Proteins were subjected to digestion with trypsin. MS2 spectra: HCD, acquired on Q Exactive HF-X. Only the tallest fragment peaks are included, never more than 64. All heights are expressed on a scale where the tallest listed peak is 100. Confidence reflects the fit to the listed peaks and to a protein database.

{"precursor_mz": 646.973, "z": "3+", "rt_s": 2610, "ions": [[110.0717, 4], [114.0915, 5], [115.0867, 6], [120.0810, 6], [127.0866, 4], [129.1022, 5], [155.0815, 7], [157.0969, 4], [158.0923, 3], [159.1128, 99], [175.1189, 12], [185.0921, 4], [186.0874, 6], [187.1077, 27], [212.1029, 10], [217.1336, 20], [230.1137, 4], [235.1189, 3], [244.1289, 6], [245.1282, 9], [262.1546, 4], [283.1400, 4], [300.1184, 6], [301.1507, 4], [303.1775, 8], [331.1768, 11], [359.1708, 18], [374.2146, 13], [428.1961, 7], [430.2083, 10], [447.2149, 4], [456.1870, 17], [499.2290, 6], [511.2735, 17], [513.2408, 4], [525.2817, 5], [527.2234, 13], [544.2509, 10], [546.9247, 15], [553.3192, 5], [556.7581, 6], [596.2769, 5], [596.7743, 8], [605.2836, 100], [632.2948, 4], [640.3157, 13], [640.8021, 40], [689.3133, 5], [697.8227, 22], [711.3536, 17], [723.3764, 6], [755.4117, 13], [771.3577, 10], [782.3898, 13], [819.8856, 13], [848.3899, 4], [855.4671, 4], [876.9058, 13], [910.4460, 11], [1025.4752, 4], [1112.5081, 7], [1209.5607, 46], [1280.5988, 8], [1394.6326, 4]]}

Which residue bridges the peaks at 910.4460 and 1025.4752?
The spacing comes out at 115.0292. That corresponds to aspartate (D), residue mass 115.0269.

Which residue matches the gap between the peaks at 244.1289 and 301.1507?
Gap of 57.0218 observed, consistent with residue mass 57.0215 for glycine (G).

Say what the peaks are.
175.1189 [y1], 303.1775 [y2], 374.2146 [y3], 511.2735 [y4], 640.3157 [y5], 711.3536 [y6], 782.3898 [y7], 910.4460 [y8], 1025.4752 [y9], 513.2408 [y9++], 1112.5081 [y10], 556.7581 [y10++], 1209.5607 [y11], 605.2836 [y11++], 1280.5988 [y12], 640.8021 [y12++], 1394.6326 [y13], 697.8227 [y13++], 771.3577 [y14++], 819.8856 [y15++], 848.3899 [y16++], 876.9058 [y17++], 187.1077 [b2], 244.1289 [b3], 301.1507 [b4], 158.0923 [y1-NH3], 447.2149 [y8-NH3++], 596.2769 [y11-H2O++], 596.7743 [y11-NH3++], 632.2948 [y12-NH3++], 689.3133 [y13-NH3++], 283.1400 [b4-H2O], 159.1128 [a2], 127.0866 [int GP-CO], 129.1022 [int VG-CO], 155.0815 [int GP], 157.0969 [int VG], 185.0921 [int PS], 186.0874 [int NA], 212.1029 [int GGP], 217.1336 [int PF-CO], 245.1282 [int PF], 300.1184 [int PSD], 359.1708 [int PFN], 430.2083 [int PFNA], 110.0717 [H immonium], 120.0810 [F immonium]

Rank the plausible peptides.
SVGGPFNAPSDQAAEHAQR (99%)

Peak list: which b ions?
b2, b3 and b4.

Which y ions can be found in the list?
y1, y2, y3, y4, y5, y6, y7, y8, y9, y10, y11, y12, y13, y14, y15, y16 and y17.

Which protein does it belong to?
Rna-binding domain-containing protein (A0A0F7SK99), residues 101 to 119.